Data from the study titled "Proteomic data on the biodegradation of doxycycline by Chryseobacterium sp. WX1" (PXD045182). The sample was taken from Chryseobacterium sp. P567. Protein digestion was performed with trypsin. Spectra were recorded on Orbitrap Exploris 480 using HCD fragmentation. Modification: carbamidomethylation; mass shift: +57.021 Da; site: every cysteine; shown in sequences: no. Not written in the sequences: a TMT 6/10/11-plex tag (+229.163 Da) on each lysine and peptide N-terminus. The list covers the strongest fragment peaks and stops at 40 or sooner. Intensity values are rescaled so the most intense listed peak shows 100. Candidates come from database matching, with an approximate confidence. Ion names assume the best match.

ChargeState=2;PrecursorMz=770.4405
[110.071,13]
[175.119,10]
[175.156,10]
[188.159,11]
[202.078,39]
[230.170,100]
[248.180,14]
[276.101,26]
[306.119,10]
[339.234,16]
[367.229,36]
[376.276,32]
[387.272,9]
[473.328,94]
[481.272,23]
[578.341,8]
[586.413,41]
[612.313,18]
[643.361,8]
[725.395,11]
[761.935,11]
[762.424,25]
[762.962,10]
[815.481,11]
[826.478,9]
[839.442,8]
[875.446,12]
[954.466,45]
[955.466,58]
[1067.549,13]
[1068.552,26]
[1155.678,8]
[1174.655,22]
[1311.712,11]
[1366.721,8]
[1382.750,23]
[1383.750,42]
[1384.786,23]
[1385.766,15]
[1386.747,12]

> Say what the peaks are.
imm H at 110.07, cleaved tag at 230.17, a1+ at 339.23, b1+ at 367.23, y1+ at 376.28, y2+ at 473.33, b2+ at 481.27, y3+ at 586.41, b3+ at 612.31, b4+ at 725.40, y5+ at 815.48, b5+ at 839.44, b6+ at 954.47, b7+ at 1067.55

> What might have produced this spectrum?
#1 HNMLNDLPK - firm

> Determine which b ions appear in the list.
b1, b2, b3, b4, b5, b6 and b7.

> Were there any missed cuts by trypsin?
Zero missed sites.

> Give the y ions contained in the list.
y1, y2, y3 and y5.